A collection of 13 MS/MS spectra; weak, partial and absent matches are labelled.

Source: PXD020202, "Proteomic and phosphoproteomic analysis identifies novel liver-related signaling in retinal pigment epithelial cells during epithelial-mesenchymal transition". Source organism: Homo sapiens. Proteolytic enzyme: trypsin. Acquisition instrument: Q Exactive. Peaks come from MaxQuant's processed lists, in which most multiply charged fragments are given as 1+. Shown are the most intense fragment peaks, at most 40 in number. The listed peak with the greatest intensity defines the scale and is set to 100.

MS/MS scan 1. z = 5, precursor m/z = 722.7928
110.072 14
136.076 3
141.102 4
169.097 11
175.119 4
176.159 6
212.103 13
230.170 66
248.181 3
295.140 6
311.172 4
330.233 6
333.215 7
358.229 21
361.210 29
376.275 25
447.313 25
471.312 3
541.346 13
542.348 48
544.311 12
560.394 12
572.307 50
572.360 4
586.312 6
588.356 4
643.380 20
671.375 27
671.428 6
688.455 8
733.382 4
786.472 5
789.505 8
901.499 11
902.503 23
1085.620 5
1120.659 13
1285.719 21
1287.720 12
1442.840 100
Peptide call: [+229.1629]-MPNVPNTQPAIM[+15.9949]K[+229.1629]PTEEHPAYTQIAK[+229.1629]
Posterior probability: 0.90
Mods: a TMT 6/10/11-plex tag on the N-terminus, oxidation on M12, a TMT 6/10/11-plex tag on K13 and a TMT 6/10/11-plex tag on K26
Share of listed intensity explained: 50%
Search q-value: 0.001
Peak annotations: 230.170 intact tag, 572.307 b3, 361.210 b1, 671.375 b4, 376.275 y1, 447.313 y2, 643.380 a4, 110.072 immonium H, 1120.659 y8, 544.311 a3, 560.394 y3, 789.505 y5, 688.455 y4, 333.215 a1, 671.428 y4-NH3, 786.472 internal PAIM[+15.9949]K[+229.1629], 311.172 internal PNV, 136.076 immonium Y

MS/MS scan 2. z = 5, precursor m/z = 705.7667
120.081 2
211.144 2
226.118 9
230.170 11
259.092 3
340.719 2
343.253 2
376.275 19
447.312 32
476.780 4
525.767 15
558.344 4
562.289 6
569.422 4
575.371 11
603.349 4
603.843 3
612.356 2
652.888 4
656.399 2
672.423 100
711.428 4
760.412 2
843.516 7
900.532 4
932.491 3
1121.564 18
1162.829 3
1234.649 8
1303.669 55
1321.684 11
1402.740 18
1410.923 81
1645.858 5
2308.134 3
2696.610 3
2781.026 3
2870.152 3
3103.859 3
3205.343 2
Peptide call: [+229.1629]-RLS[+79.9663]AQGQAISVVGSLSSM[+15.9949]SPLEEEAPQAK[+229.1629]
Posterior probability: 0.90
Mods: a TMT 6/10/11-plex tag on the N-terminus, phosphorylation on S3, oxidation on M18 and a TMT 6/10/11-plex tag on K29
Share of listed intensity explained: 71%
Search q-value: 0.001
Peak annotations: 672.423 y4, 1303.669 b10-H2O, 447.312 y2, 376.275 y1, 1121.564 b8, 1402.740 b11-H2O, 525.767 b7^2, 575.371 y3, 1321.684 b10, 230.170 intact tag, 226.118 internal PQ, 1234.649 b9, 1645.858 b14-H2O, 558.344 y3-NH3, 476.780 b7-H3PO4^2, 711.428 b12-H3PO4^2, 259.092 internal EE, 932.491 b16^2, 760.412 b12^2, 211.144 internal PL, 612.356 b10-H3PO4^2

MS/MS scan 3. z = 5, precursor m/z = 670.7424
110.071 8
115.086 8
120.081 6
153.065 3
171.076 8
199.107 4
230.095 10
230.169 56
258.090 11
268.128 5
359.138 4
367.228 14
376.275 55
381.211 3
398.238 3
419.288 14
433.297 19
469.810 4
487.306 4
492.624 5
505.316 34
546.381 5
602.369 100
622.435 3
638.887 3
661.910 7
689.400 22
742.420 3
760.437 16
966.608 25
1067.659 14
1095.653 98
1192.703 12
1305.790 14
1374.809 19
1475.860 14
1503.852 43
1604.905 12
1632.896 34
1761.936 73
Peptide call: [+229.1629]-HIK[+229.1629]EEPLS[+79.9663]EEEPC[+57.0215]TSTAIASPEK[+229.1629]
Posterior probability: 0.90
Mods: a TMT 6/10/11-plex tag on the N-terminus, a TMT 6/10/11-plex tag on K3, phosphorylation on S8, carbamidomethylation on C13 and a TMT 6/10/11-plex tag on K23
Share of listed intensity explained: 86%
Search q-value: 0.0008
Peak annotations: 602.369 y3, 1095.653 b5, 1761.936 b11-H3PO4, 230.169 intact tag, 376.275 y1, 1503.852 b9-H3PO4, 1632.896 b10-H3PO4, 505.316 y2, 966.608 b4, 689.400 y4, 1374.809 b8-H3PO4, 760.437 y5, 1067.659 a5, 419.288 b3^2, 367.228 b1, 1305.790 b7, 1192.703 b6, 258.090 internal PC[+57.0215], 230.095 internal PC[+57.0215]-CO, 110.071 immonium H, 487.306 y2-H2O, 359.138 internal PC[+57.0215]T, 742.420 y5-H2O, 398.238 b6^3

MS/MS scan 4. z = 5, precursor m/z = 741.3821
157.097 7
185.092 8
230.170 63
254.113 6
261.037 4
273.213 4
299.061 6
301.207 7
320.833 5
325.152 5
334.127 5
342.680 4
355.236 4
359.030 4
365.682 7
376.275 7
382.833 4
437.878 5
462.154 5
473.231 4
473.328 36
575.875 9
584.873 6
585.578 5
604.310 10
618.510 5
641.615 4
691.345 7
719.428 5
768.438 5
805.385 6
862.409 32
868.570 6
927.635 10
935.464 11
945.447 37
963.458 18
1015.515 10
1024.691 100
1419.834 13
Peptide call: [+229.1629]-AESSSGGGTVPSSAGILEQGPSPGDGS[+79.9663]PPK[+229.1629]PK[+229.1629]
Posterior probability: 0.40
Runners-up: [+229.1629]-AESSSGGGTVPSSAGILEQGPS[+79.9663]PGDGSPPK[+229.1629]PK[+229.1629] 0.35; [+229.1629]-AESSSGGGTVPSS[+79.9663]AGILEQGPSPGDGSPPK[+229.1629]PK[+229.1629] 0.05; [+229.1629]-AESSSGGGTVPS[+79.9663]SAGILEQGPSPGDGSPPK[+229.1629]PK[+229.1629] 0.05
Peak annotations for the first candidate: 1024.691 y5, 230.170 intact tag, 945.447 b9-H2O, 473.328 y2, 862.409 b8, 963.458 b9, 1419.834 y10-H3PO4, 935.464 a9, 604.310 b4, 927.635 y4, 575.875 y7-H3PO4^2, 185.092 internal PS, 376.275 y1, 301.207 b1, 691.345 b5, 157.097 internal PS-CO, 805.385 b7, 355.236 internal AGIL, 273.213 a1

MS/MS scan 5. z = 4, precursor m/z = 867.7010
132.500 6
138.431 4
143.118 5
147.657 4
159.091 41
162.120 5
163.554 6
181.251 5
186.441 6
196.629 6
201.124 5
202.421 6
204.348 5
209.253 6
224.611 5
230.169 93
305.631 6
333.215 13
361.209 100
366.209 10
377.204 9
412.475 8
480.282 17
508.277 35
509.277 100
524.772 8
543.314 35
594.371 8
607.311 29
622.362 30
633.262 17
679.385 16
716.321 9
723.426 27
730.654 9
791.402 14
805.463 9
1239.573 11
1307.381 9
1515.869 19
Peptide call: [+229.1629]-M[+15.9949]VMPSWFDLMGLSPDAPEDEAGIK[+229.1629]K[+229.1629]
Posterior probability: 0.30
Runners-up: [+229.1629]-MVM[+15.9949]PSWFDLMGLSPDAPEDEAGIK[+229.1629]K[+229.1629] 0.25
Peak annotations for the first candidate: 230.169 intact tag, 159.091 immonium W, 543.314 b3-CH4SO, 607.311 b3, 1515.869 y10, 791.402 b5, 1239.573 b8, 377.204 b1

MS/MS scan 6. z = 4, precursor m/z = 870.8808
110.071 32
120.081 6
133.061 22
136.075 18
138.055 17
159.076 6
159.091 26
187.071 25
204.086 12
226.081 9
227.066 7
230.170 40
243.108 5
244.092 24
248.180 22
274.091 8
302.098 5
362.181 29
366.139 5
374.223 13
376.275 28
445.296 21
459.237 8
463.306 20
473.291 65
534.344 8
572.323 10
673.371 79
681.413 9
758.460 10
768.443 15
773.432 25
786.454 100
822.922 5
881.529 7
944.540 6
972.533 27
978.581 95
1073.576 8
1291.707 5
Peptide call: [+229.1629]-SGVSS[+79.9663]DNEDDDDEEDGNYLHPSLFASK[+229.1629]
Posterior probability: 0.40
Runners-up: [+229.1629]-SGVS[+79.9663]SDNEDDDDEEDGNYLHPSLFASK[+229.1629] 0.35; [+229.1629]-SGVSSDNEDDDDEEDGNY[+79.9663]LHPSLFASK[+229.1629] 0.15
Peak annotations for the first candidate: 978.581 y7, 473.291 b3, 230.170 intact tag, 110.071 immonium H, 376.275 y1, 445.296 a3, 463.306 y2, 136.075 immonium Y, 374.223 b2, 681.413 y4, 534.344 y3, 881.529 y6, 120.081 immonium F, 302.098 internal EDG

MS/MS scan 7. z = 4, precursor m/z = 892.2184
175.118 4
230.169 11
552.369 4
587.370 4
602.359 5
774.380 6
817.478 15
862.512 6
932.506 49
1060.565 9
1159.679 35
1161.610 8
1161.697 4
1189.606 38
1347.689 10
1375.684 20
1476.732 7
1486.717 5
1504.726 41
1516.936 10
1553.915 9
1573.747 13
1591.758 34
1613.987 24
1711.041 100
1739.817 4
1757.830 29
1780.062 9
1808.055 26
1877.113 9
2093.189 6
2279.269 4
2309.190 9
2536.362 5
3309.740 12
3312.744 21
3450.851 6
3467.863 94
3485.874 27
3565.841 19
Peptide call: [+229.1629]-DK[+229.1629]DDQEWESPS[+79.9663]PPK[+229.1629]PTVFISGVIAR
Posterior probability: 0.99
Mods: a TMT 6/10/11-plex tag on the N-terminus, a TMT 6/10/11-plex tag on K2, phosphorylation on S11 and a TMT 6/10/11-plex tag on K14
Share of listed intensity explained: 71%
Peak annotations: 1711.041 y14, 932.506 b4, 1504.726 b8, 1189.606 b6, 1159.679 y11, 1591.758 b9, 1757.830 b11-H3PO4, 1613.987 y13, 1375.684 b7, 3565.841 p, 817.478 b3, 1573.747 b9-H2O, 230.169 intact tag, 1516.936 y12, 1347.689 a7, 2309.190 b14-H3PO4, 1877.113 y16-H3PO4, 1060.565 b5, 1780.062 y15-H3PO4, 1161.610 a6, 1476.732 a8, 862.512 y8, 2093.189 y18-H3PO4, 1486.717 b8-H2O, 2536.362 y21-H3PO4, 602.359 y6, 552.369 internal PPK[+229.1629], 2279.269 y19-H3PO4, 175.118 y1

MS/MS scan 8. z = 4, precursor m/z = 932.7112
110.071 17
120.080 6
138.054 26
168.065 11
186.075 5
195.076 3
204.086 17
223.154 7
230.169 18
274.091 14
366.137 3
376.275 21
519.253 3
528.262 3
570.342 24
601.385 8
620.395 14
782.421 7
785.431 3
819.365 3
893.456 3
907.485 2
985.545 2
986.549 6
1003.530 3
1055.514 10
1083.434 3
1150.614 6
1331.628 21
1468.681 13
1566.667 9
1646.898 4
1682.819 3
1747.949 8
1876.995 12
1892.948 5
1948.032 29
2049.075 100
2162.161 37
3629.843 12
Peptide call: [+229.1629]-ASLS[+79.9663]PDASDFEHITAETPSRPLSSTSNPFK[+229.1629]
Posterior probability: 0.80
Runners-up: [+229.1629]-AS[+79.9663]LSPDASDFEHITAETPSRPLSSTSNPFK[+229.1629] 0.10
Peak annotations for the first candidate: 2049.075 y17, 2162.161 y18, 1948.032 y16, 570.342 b4-H3PO4, 1331.628 b11-H3PO4, 376.275 y1, 230.169 intact tag, 110.071 immonium H, 620.395 y3, 1468.681 b12-H3PO4, 1876.995 y15, 1055.514 b9-H3PO4, 1566.667 b12, 1747.949 y14, 782.421 b6-H3PO4, 120.080 immonium F, 1646.898 y13, 1682.819 b14-H3PO4

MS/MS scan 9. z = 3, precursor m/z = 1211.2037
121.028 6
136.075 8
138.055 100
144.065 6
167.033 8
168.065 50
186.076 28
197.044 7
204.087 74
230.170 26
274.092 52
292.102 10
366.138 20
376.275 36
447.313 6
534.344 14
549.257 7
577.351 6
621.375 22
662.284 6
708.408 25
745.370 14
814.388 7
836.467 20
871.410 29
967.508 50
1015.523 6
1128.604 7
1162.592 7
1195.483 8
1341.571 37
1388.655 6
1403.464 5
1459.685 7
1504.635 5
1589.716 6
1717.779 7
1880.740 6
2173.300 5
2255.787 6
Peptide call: [+229.1629]-GTGAGGDS[+79.9663]GPEEDYLSLGAEAC[+57.0215]NFMQSSSAK[+229.1629]
Posterior probability: 0.99
Mods: a TMT 6/10/11-plex tag on the N-terminus, phosphorylation on S8, carbamidomethylation on C22 and a TMT 6/10/11-plex tag on K31
Share of listed intensity explained: 42%
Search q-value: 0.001
Peak annotations: 967.508 y7, 1341.571 b13-H3PO4, 376.275 y1, 871.410 b9-H3PO4, 230.170 intact tag, 708.408 y5, 621.375 y4, 836.467 y6, 534.344 y3, 745.370 b7, 136.075 immonium Y, 1195.483 b11, 1459.685 y11, 814.388 b8-H3PO4, 447.313 y2, 1388.655 y10, 1504.635 b14-H3PO4

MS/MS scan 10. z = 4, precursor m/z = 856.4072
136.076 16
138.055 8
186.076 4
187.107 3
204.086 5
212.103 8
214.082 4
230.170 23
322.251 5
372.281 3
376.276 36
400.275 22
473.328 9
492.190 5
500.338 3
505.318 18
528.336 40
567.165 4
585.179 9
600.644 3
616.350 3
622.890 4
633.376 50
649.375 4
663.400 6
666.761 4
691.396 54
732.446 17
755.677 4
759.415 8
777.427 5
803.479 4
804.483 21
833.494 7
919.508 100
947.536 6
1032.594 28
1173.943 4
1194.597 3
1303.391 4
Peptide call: [+229.1629]-GIQYIDLSSDSEDVVS[+79.9663]PNC[+57.0215]SNTVQEK[+229.1629]
Posterior probability: 0.55
Runners-up: [+229.1629]-GIQYIDLSS[+79.9663]DSEDVVSPNC[+57.0215]SNTVQEK[+229.1629] 0.15; [+229.1629]-GIQYIDLSSDS[+79.9663]EDVVSPNC[+57.0215]SNTVQEK[+229.1629] 0.10; [+229.1629]-GIQYIDLS[+79.9663]SDSEDVVSPNC[+57.0215]SNTVQEK[+229.1629] 0.10
Peak annotations for the first candidate: 919.508 b6, 691.396 b4, 633.376 y3, 528.336 b3, 376.276 y1, 1032.594 b7, 230.170 intact tag, 400.275 b2, 804.483 b5, 505.318 y2, 732.446 y4, 136.076 immonium Y, 212.103 internal PN, 833.494 y5, 663.400 a4, 947.536 y6, 1194.597 y8, 500.338 a3, 616.350 y3-NH3, 372.281 a2

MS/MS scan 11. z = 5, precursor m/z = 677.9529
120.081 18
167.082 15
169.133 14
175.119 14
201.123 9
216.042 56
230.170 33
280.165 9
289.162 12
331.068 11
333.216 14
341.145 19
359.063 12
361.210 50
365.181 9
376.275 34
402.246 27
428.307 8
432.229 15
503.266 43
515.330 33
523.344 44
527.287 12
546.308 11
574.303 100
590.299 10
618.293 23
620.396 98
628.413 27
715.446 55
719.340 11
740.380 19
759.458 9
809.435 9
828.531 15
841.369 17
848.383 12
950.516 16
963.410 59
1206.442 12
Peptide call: [+229.1629]-DSAAPS[+79.9663]PIPGADNLSADPVVSPPTSIPFK[+229.1629]
Posterior probability: 0.90
Mods: a TMT 6/10/11-plex tag on the N-terminus, phosphorylation on S6 and a TMT 6/10/11-plex tag on K29
Share of listed intensity explained: 48%
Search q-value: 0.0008
Peak annotations: 574.303 b4, 620.396 y3, 523.344 y2, 503.266 b3, 376.275 y1, 230.170 intact tag, 402.246 y5-NH3^2, 341.145 internal PGAD, 740.380 b6-H3PO4, 120.081 immonium F, 950.516 b8-H3PO4, 432.229 b2, 546.308 a4, 201.123 internal LS

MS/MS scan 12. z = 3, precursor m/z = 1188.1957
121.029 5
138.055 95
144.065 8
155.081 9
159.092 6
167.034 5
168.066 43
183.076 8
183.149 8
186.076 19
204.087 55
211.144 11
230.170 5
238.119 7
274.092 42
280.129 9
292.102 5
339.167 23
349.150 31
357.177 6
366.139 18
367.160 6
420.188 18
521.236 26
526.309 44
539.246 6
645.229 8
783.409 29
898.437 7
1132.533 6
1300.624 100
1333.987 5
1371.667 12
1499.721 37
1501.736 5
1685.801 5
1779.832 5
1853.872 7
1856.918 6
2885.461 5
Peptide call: [+42.0106]-S[+79.9663]APSATPIFAPGENC[+57.0215]SPAWGAAPAAYDAADTHLR
Posterior probability: 0.40
Runners-up: [+42.0106]-SAPSATPIFAPGENC[+57.0215]S[+79.9663]PAWGAAPAAYDAADTHLR 0.25; [+42.0106]-SAPSAT[+79.9663]PIFAPGENC[+57.0215]SPAWGAAPAAYDAADTHLR 0.20
Peak annotations for the first candidate: 1300.624 y12, 526.309 y4, 1499.721 y15, 783.409 y7, 1371.667 y13, 280.129 b3-H3PO4, 183.076 b2-H3PO4, 645.229 internal PGENC[+57.0215]S, 898.437 y8, 539.246 b6-H3PO4, 367.160 b4-H3PO4, 357.177 internal PSAT, 1132.533 y10, 159.092 immonium W, 1685.801 y16

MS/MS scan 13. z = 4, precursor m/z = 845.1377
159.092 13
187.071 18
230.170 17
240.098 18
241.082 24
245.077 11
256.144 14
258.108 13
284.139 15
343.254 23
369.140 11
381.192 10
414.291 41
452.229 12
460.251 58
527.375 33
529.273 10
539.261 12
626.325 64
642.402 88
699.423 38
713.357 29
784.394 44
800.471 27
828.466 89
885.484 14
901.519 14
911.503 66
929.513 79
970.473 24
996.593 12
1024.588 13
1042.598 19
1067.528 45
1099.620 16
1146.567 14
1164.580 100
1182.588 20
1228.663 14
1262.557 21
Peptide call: [+229.1629]-LALDGETLGEEEQEDEQPPWASPS[+79.9663]PTSR
Posterior probability: 0.98
Mods: a TMT 6/10/11-plex tag on the N-terminus and phosphorylation on S24
Share of listed intensity explained: 92%
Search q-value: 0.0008
Peak annotations: 1164.580 y11-H3PO4, 828.466 b6, 642.402 b4, 929.513 b7, 911.503 b7-H2O, 626.325 y6-H3PO4, 460.251 y4, 1067.528 y10-H3PO4, 784.394 y8-H3PO4, 414.291 b2, 699.423 b5, 527.375 b3, 713.357 y7-H3PO4, 800.471 a6, 970.473 y9-H3PO4, 343.254 b1, 1262.557 y11, 1042.598 b8, 240.098 internal EQ-H2O, 187.071 internal GE, 230.170 intact tag, 1099.620 b9, 284.139 internal PW, 1228.663 b10, 256.144 internal PW-CO, 901.519 a7, 159.092 immonium W, 1024.588 b8-H2O, 258.108 internal EQ, 452.229 internal PPWA, 539.261 internal PPWAS, 245.077 internal ED, 381.192 internal PPW, 529.273 y5-H3PO4